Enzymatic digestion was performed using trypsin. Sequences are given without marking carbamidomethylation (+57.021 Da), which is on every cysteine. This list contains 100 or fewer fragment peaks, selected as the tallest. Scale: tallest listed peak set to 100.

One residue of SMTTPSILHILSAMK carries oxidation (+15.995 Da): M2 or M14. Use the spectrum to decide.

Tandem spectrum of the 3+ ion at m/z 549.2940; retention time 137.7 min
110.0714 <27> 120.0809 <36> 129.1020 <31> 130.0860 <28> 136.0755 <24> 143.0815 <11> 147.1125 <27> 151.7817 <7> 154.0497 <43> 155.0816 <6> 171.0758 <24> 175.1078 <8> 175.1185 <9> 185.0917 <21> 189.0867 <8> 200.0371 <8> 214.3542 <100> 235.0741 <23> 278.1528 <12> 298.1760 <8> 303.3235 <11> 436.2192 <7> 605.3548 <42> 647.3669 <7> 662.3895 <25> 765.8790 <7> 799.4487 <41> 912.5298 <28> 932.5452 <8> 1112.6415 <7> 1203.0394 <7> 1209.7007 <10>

The site is M2, that is, SM[+15.9949]TTPSILHILSAMK. M2 fits y(11)^2 at 605.3548, y(7) at 799.4487 and y(8) at 912.5298; the alternative, M14, fails to.

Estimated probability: 99%
Peak assignments: 110.0714 is imm. H; 129.1020 is y(1)-18; 130.0860 is y(1)-17; 147.1125 is y(1); 171.0758 is b(2)-64; 185.0917 is internal PS; 235.0741 is b(2); 278.1528 is y(2); 298.1760 is internal PSI; 436.2192 is y(4); 605.3548 is y(11)^2; 647.3669 is y(12)-17^2; 662.3895 is y(6); 799.4487 is y(7); 912.5298 is y(8); 1112.6415 is y(10); 1209.7007 is y(11)